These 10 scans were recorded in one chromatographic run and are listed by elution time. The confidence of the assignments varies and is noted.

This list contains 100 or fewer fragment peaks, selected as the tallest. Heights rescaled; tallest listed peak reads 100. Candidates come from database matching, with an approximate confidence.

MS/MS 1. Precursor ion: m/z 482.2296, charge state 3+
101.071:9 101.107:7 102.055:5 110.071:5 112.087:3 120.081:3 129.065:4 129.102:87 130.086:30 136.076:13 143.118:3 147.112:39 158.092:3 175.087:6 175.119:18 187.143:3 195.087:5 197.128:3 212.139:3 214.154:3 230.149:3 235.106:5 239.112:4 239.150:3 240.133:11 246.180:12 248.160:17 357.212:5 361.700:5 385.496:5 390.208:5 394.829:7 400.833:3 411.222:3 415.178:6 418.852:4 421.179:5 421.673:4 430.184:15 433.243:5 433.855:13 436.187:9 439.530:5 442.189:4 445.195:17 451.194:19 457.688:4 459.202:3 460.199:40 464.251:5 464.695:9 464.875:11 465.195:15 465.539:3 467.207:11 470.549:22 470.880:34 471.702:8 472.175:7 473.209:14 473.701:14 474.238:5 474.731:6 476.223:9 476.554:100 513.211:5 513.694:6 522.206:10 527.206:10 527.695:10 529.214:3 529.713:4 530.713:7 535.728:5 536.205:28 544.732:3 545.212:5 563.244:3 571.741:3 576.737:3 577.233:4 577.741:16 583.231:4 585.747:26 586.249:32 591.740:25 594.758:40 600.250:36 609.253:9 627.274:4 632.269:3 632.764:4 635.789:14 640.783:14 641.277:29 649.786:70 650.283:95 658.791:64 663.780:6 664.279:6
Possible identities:
1. KQIEQYNQEVK with a calcium ion in place of two protons (+37.947 Da) (unlocalised): 80%
Fragment matches: 147.11 y1+ | 246.18 y2+ | 594.76 y9++ | 658.79 y10++ | 439.53 y10+++ | 471.70 b7++ | 535.73 b8++ | 600.25 b9++ | 649.79 b10++ | 129.10 y1-H2O+ | 130.09 y1-NH3+ | 357.21 y3-H2O+ | 529.21 y8-H2O++ | 586.25 y9-NH3++ | 650.28 y10-NH3++ | 239.15 b2-H2O+ | 240.13 b2-NH3+ | 120.08 b2-H2O++ | 591.74 b9-NH3++ | 640.78 b10-H2O++ | 641.28 b10-NH3++ | 101.11 a1+ | 476.22 parent-H2O+++ | 476.55 parent-NH3+++ | 101.07 immonium Q | 102.06 immonium E | 136.08 immonium Y

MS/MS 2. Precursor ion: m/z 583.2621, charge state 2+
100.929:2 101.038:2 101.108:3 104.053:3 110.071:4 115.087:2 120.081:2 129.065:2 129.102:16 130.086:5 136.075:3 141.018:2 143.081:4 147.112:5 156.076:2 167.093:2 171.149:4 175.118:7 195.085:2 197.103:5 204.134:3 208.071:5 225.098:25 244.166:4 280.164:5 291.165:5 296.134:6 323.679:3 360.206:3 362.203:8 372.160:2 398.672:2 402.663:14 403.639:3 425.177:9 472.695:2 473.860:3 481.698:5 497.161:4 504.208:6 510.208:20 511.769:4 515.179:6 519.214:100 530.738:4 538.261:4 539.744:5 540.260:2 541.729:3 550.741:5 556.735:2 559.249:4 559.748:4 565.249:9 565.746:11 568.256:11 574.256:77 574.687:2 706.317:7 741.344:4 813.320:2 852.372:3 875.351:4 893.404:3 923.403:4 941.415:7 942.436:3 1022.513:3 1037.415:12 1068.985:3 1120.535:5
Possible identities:
1. SHAEILDASGK with a calcium ion in place of two protons (+37.947 Da) (unlocalised): 90%
Species: Marchantia polymorpha
Fragment matches: 147.11 y1+ | 204.13 y2+ | 291.17 y3+ | 362.20 y4+ | 515.18 y5+ | 741.34 y7+ | 941.42 y9+ | 539.74 y10++ | 225.10 b2+ | 296.13 b3+ | 425.18 b4+ | 538.26 b5+ | 402.66 b7++ | 875.35 b8+ | 481.70 b9++ | 510.21 b10++ | 129.10 y1-H2O+ | 130.09 y1-NH3+ | 497.16 y5-H2O+ | 852.37 y8-H2O+ | 530.74 y10-H2O++ | 472.70 b9-H2O++ | 197.10 a2+ | 574.26 parent-H2O++ | 101.11 immonium K | 110.07 immonium H

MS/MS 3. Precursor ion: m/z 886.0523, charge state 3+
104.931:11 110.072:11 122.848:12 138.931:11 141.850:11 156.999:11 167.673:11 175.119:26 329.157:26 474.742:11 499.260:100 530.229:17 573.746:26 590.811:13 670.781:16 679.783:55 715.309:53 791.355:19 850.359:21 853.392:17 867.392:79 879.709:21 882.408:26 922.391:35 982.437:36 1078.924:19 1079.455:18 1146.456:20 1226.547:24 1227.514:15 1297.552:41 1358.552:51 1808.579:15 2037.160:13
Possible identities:
1. RGDAVPNGDQSEAPDSHMDEEATAR with an M+1 precursor: 90%
Molecular formula: C104H163N35O45S; Species: Marchantia polymorpha; Residues whose order the peaks leave open: R1-D3, A4-V5, P6-D9, Q10-E12, P14-D15, D19-A24
Fragment matches: 175.12 y1+ | 791.36 y7+ | 922.39 y8+ | 530.23 y9++ | 573.75 y10++ | 1358.55 y12+ | 679.78 y12++ | 715.31 y13++ | 1078.92 y20++ | 329.16 b3+ | 499.26 b5+ | 882.41 b9+ | 1226.55 b12+ | 1297.55 b13+ | 867.39 b17++ | 670.78 y12-H2O++ | 1146.46 b22-NH3++ | 879.71 parent-H2O+++ | 110.07 immonium H

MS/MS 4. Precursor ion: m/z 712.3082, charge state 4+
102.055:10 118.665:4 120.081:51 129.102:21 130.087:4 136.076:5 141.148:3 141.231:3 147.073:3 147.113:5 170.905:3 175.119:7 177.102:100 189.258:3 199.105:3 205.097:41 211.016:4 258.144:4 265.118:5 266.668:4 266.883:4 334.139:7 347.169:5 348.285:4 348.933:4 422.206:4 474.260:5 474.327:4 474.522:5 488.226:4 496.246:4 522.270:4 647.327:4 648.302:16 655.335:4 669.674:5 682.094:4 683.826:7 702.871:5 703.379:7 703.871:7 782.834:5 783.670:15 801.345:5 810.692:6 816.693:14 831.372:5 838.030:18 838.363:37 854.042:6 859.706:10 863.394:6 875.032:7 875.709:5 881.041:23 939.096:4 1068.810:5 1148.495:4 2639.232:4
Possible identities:
1. GFEYGRPTDEEAEEEDKNTPEM(ox)QK with an M+1 precursor: 90%
Molecular formula: C118H177N31O49S; Species: Marchantia polymorpha; Residues whose order the peaks leave open: G1-F2, G5-E11, A12-D16, N18-T19, P20-E21, M22-Q23
Fragment matches: 147.11 y1+ | 422.21 y3+ | 648.30 y5+ | 863.39 y7+ | 496.25 y8++ | 782.83 y13++ | 783.67 y20+++ | 838.03 y21+++ | 881.04 y22+++ | 205.10 b2+ | 334.14 b3+ | 129.10 y1-H2O+ | 130.09 y1-NH3+ | 258.14 y2-NH3+ | 838.36 y14-H2O++ | 177.10 a2+ | 102.06 immonium E | 120.08 immonium F | 136.08 immonium Y

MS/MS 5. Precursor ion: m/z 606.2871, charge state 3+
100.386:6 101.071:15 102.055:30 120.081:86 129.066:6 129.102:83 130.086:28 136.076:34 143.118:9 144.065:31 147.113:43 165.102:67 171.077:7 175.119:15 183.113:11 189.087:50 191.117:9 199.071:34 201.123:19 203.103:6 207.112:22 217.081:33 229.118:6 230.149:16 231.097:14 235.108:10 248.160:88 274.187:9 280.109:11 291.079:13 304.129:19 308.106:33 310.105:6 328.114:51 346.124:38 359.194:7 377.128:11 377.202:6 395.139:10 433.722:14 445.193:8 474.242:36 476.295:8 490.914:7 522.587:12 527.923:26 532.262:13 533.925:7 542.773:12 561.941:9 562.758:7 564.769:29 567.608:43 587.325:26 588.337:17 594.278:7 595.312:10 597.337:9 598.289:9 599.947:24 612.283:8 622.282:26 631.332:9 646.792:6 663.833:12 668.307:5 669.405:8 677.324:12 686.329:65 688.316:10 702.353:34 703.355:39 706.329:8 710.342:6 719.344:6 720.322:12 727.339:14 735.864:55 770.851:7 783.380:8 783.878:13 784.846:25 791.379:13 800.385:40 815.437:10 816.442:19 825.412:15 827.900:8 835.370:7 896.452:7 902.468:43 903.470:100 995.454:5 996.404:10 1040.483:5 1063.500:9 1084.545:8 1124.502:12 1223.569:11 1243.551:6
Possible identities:
1. DTEVKDFDRDAFETK with an M+1 precursor: 99%
Molecular formula: C78H118N20O30; Residues whose order the peaks leave open: F7-D8
Fragment matches: 147.11 y1+ | 248.16 y2+ | 377.20 y3+ | 595.31 y5+ | 710.34 y6+ | 433.72 y7++ | 564.77 y9++ | 1243.55 y10+ | 622.28 y10++ | 686.33 y11++ | 735.86 y12++ | 490.91 y12+++ | 800.39 y13++ | 533.93 y13+++ | 567.61 y14+++ | 217.08 b2+ | 346.12 b3+ | 445.19 b4+ | 688.32 b6+ | 646.79 b11++ | 720.32 b12++ | 784.85 b13++ | 129.10 y1-H2O+ | 130.09 y1-NH3+ | 230.15 y2-H2O+ | 359.19 y3-H2O+ | 677.32 y11-H2O++ | 791.38 y13-H2O++ | 199.07 b2-H2O+ | 328.11 b3-H2O+ | 189.09 a2+ | 599.95 parent-H2O+++ | 201.12 internal-EV-CO | 203.10 internal-TE-CO | 229.12 internal-EV | 231.10 internal-TE | 102.06 immonium E | 120.08 immonium F

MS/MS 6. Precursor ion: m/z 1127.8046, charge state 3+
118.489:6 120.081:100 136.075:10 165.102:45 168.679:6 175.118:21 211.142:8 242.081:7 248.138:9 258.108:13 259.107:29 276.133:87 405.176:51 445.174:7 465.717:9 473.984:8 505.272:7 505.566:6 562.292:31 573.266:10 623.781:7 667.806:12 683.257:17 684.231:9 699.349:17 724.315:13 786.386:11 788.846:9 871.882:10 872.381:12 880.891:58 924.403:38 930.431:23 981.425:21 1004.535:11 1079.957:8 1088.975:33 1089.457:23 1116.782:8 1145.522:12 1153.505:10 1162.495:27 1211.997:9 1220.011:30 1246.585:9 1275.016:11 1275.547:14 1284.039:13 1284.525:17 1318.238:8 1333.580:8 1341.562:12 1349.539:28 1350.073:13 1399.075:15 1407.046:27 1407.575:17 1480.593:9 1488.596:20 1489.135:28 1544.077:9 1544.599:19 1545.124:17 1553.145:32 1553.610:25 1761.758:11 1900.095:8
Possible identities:
1. FQEYDMQDFSQNSPSENSTSQGSSHGGSSVR with an M+1 precursor: 90%
2. FQEYDMQ(deam)DFSQNSPSENSTSQGSSHGGSSVR: 5%
Molecular formula: C137H202N42O57S; Residues whose order the peaks leave open: F1-Q2, Y4-D5, S10-Q11, P14-S15, S20-Q21, G22-S23, G27-V30
Fragment matches (top candidate): 175.12 y1+ | 505.27 y5+ | 562.29 y6+ | 699.35 y7+ | 786.39 y8+ | 930.43 y10+ | 465.72 y10++ | 1145.52 y12+ | 573.27 y12++ | 1246.59 y13+ | 623.78 y13++ | 1333.58 y14+ | 724.32 y15++ | 788.85 y16++ | 880.89 y18++ | 924.40 y19++ | 981.43 y20++ | 1088.98 y22++ | 1162.50 y23++ | 1220.01 y24++ | 1284.04 y25++ | 1488.60 y28++ | 1553.15 y29++ | 276.13 b2+ | 405.18 b3+ | 683.26 b5+ | 871.88 y18-H2O++ | 872.38 y18-NH3++ | 1079.96 y22-H2O++ | 1153.51 y23-H2O++ | 1275.02 y25-H2O++ | 1275.55 y25-NH3++ | 1544.60 y29-NH3++ | 259.11 b2-NH3+ | 1545.12 b29-H2O++ | 248.14 a2+ | 258.11 internal-QE | 120.08 immonium F | 136.08 immonium Y

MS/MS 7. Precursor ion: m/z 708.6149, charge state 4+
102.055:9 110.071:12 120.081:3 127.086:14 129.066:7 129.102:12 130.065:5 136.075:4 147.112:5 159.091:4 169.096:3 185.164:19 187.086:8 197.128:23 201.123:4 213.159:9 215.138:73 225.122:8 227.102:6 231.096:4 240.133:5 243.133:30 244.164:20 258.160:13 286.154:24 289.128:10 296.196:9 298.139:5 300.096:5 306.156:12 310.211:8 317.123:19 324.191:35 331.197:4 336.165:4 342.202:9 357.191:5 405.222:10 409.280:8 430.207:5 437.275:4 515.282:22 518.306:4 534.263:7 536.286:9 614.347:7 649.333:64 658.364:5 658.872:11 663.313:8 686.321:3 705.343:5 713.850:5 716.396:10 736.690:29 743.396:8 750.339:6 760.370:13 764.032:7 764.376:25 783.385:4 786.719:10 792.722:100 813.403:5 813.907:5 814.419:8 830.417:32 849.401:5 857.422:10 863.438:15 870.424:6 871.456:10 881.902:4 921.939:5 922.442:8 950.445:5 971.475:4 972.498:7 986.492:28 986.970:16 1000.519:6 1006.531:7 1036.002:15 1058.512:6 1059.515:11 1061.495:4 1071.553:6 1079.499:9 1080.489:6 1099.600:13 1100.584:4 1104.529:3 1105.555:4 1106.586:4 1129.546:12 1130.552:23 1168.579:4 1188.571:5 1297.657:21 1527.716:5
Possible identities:
1. EIVLPAHVEESVTEPEAEKEVPSSPK with an M+1 precursor: 99%
Molecular formula: C124H200N30O45; Species: Marchantia polymorpha; Residues whose order the peaks leave open: E1-I2, V8-E9, P15-E16, E18-K19, P22-S23
Fragment matches: 147.11 y1+ | 244.16 y2+ | 331.20 y3+ | 515.28 y5+ | 614.35 y6+ | 743.40 y7+ | 1000.52 y9+ | 1071.55 y10+ | 536.29 y10++ | 1297.66 y12+ | 649.33 y12++ | 713.85 y13++ | 764.38 y14++ | 813.91 y15++ | 857.42 y16++ | 921.94 y17++ | 1036.00 y19++ | 1104.53 y20++ | 736.69 y20+++ | 760.37 y21+++ | 1188.57 y22++ | 792.72 y22+++ | 830.42 y23+++ | 863.44 y24+++ | 243.13 b2+ | 342.20 b3+ | 129.10 y1-H2O+ | 705.34 y13-NH3++ | 225.12 b2-H2O+ | 324.19 b3-H2O+ | 437.28 b4-H2O+ | 971.48 b18-H2O++ | 102.06 a1+ | 215.14 a2+ | 169.10 internal-PA | 185.16 internal-IV-CO | 197.13 internal-VP | 201.12 internal-VT | 213.16 internal-IV | 227.10 internal-EP | 231.10 internal-TE | 298.14 internal-PEA | 306.16 internal-PAH | 310.21 internal-VLP | 405.22 internal-PAHV | 534.26 internal-PAHVE | 110.07 immonium H | 922.44 y17++ isotope

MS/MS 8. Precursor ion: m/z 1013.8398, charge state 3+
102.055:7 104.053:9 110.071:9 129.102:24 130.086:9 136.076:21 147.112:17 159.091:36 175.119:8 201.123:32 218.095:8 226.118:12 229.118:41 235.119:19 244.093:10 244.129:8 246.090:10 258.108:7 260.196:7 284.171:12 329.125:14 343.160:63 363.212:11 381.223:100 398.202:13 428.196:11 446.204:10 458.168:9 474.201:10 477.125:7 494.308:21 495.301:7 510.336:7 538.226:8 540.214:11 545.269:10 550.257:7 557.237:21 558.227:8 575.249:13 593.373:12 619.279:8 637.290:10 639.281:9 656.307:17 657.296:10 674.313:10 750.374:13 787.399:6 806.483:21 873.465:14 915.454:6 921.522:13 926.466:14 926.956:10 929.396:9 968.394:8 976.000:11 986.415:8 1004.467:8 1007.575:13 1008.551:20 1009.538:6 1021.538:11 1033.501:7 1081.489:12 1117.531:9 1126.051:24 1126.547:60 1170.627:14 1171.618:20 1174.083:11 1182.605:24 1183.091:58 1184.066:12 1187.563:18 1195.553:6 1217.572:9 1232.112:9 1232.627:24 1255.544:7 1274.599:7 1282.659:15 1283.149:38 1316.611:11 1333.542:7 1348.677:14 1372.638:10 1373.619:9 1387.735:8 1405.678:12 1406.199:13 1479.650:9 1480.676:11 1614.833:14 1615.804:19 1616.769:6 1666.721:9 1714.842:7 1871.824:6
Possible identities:
1. VENMTVLGEDVHVSDEIYSN(deam)GGVVLPHK with an M+1 precursor: 90%
Molecular formula: C132H208N34O46S; Species: Marchantia polymorpha; Residues whose order the peaks leave open: V1-E2, G8-E9, S14-I17, G21-V23
Fragment matches: 147.11 y1+ | 284.17 y2+ | 381.22 y3+ | 494.31 y4+ | 593.37 y5+ | 806.48 y8+ | 921.52 y9+ | 1008.55 y10+ | 1171.62 y11+ | 1615.80 y15+ | 1714.84 y16+ | 926.47 y17++ | 976.00 y18++ | 1033.50 y19++ | 1126.55 y21++ | 1183.09 y22++ | 1232.63 y23++ | 1283.15 y24++ | 1348.68 y25++ | 1405.68 y26++ | 229.12 b2+ | 343.16 b3+ | 474.20 b4+ | 575.25 b5+ | 674.31 b6+ | 787.40 b7+ | 1187.56 b11+ | 129.10 y1-H2O+ | 130.09 y1-NH3+ | 363.21 y3-H2O+ | 1117.53 y21-H2O++ | 1174.08 y22-H2O++ | 557.24 b5-H2O+ | 558.23 b5-NH3+ | 656.31 b6-H2O+ | 657.30 b6-NH3+ | 201.12 a2+ | 446.20 a4+ | 218.10 internal-NM-CO | 235.12 internal-PH | 244.09 internal-EN | 246.09 internal-NM | 102.06 immonium E | 104.05 immonium M | 110.07 immonium H | 136.08 immonium Y

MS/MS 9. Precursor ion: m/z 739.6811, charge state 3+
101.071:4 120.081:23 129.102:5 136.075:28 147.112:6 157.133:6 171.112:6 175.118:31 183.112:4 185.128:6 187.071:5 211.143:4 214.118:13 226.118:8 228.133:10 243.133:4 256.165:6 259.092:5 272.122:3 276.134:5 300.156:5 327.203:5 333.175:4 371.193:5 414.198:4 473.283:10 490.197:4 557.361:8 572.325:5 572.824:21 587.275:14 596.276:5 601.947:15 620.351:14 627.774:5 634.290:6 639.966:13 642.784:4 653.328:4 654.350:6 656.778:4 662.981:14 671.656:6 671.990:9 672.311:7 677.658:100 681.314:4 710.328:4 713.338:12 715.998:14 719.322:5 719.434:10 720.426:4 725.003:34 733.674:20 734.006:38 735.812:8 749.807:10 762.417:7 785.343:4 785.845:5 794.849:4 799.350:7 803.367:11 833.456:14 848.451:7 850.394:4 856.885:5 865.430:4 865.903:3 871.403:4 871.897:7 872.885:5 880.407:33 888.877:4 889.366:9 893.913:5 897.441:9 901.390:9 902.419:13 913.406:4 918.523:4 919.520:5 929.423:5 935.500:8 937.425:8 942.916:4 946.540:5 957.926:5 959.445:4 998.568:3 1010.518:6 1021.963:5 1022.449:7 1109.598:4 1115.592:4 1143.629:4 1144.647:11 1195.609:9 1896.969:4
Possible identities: unassigned

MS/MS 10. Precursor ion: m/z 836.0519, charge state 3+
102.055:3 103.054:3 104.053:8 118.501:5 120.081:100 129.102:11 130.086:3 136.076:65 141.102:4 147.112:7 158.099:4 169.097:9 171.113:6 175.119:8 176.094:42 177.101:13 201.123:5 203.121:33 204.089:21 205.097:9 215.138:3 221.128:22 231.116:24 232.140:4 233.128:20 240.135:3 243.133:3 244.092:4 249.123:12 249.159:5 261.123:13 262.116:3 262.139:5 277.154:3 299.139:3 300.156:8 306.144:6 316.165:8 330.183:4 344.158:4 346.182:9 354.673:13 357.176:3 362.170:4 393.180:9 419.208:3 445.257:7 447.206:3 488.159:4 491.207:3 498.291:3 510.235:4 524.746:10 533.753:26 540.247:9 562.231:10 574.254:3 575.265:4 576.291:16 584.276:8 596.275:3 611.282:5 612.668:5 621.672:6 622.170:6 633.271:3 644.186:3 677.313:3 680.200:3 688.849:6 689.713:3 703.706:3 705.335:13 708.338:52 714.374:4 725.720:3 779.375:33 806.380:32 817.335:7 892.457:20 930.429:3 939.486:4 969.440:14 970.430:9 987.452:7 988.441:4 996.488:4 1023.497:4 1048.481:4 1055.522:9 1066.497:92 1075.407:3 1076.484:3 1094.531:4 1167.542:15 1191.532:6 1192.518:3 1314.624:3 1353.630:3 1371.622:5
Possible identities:
1. MVVDENELGFGFTPYTEMVNGR with an M+1 precursor: 99%
Molecular formula: C110H165N27O36S2; Residues whose order the peaks leave open: M1-V2, D4-E5, N6-E7, M18-V19
Fragment matches: 175.12 y1+ | 232.14 y2+ | 346.18 y3+ | 576.29 y5+ | 705.34 y6+ | 806.38 y7+ | 969.44 y8+ | 1066.50 y9+ | 533.75 y9++ | 1167.54 y10+ | 584.28 y10++ | 1314.62 y11+ | 1371.62 y12+ | 231.12 b2+ | 330.18 b3+ | 574.25 b5+ | 817.34 b7+ | 930.43 b8+ | 987.45 b9+ | 1191.53 b11+ | 1048.48 y9-H2O+ | 524.75 y9-H2O++ | 575.27 y10-H2O++ | 1353.63 y12-H2O+ | 677.31 y12-H2O++ | 203.12 a2+ | 171.11 internal-LG | 177.10 internal-GF-CO | 205.10 internal-GF | 215.14 internal-EL-CO | 221.13 internal-FT-CO | 233.13 internal-PY-CO | 243.13 internal-EL | 244.09 internal-EN | 249.12 internal-FT | 261.12 internal-PY | 262.12 internal-GFG | 300.16 internal-ELG | 306.14 internal-GFT | 344.16 internal-TPY-H2O | 357.18 internal-NEL | 362.17 internal-TPY | 488.16 internal-DENE | 102.06 immonium E | 104.05 immonium M | 120.08 immonium F | 136.08 immonium Y

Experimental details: Biological source: Marchantia polymorpha. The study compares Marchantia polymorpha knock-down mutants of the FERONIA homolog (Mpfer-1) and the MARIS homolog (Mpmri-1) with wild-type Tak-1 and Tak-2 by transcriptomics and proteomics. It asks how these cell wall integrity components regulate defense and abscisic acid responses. Sample conditions: run type: fraction series; material: thallus with rhizoids; pooled conditions: Tak-1, Tak-2, Mpfer-1, Mpmri-1; extract: strong cation exchange fractionation; fraction: SCX fraction 7. The digesting enzyme was trypsin. Note that the data were acquired on Q Exactive Plus with HCD fragmentation.